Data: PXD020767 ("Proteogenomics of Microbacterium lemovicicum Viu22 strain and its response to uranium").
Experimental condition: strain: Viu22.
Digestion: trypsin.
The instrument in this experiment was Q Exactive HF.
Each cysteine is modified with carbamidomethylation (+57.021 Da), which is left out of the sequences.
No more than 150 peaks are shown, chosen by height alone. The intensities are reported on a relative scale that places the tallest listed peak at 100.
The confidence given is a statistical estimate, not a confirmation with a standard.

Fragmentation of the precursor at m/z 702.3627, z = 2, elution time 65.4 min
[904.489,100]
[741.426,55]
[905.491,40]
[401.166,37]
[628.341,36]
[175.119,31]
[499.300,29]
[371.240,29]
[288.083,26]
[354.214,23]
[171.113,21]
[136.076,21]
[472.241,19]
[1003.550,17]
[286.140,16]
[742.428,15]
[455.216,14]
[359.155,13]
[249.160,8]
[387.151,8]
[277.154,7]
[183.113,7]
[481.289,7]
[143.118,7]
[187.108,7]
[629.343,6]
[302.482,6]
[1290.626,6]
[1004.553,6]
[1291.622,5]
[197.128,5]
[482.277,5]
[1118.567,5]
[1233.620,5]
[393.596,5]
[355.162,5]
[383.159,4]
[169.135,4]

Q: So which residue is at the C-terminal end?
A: Arginine, R.

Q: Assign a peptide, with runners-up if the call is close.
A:
- LGDDVYLEQPVR	99%

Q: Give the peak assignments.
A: 136.076 immonium Y, 143.118 a2, 169.135 internal-PV-CO, 171.113 b2, 175.119 y1, 197.128 internal-PV, 249.160 internal-YL-CO, 277.154 internal-YL, 286.140 b3, 288.083 internal-GDD, 354.214 y3-NH3, 355.162 internal-EQP, 371.240 y3, 383.159 b4-H2O, 387.151 internal-GDDV, 401.166 b4, 481.289 y4-H2O, 482.277 y4-NH3, 499.300 y4, 628.341 y5, 629.343 y5 13C, 741.426 y6, 742.428 y6 13C, 904.489 y7, 905.491 y7 13C, 1003.550 y8, 1004.553 y8 13C, 1233.620 y10, 1290.626 y11, 1291.622 y11 13C

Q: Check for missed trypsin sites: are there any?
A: No site was missed.

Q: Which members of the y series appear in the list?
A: y1, y3, y4, y5, y6, y7, y8, y10 and y11.